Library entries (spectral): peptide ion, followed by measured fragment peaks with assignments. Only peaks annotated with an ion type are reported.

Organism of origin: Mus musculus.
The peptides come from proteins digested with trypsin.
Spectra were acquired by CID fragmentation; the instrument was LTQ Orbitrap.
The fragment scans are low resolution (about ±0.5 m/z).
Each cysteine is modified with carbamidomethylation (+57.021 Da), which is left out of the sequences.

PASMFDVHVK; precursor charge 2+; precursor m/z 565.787
(482.5,29) <y4>
(556.9,100) <precursor-H2O^2>
(597.5,13) <y5>
(631.3,15) <b6-H2O>
(649.2,45) <b6>
(730.4,36) <b7-H2O>
(744.5,54) <y6>
(745.4,16) <y6 iso1>
(875.7,22) <y7>
(876.6,11) <y7 iso1>
(885.5,18) <b8>
(962.6,77) <y8>
(984.6,16) <b9>
(1033.7,16) <y9>
Estimated probability: 0.99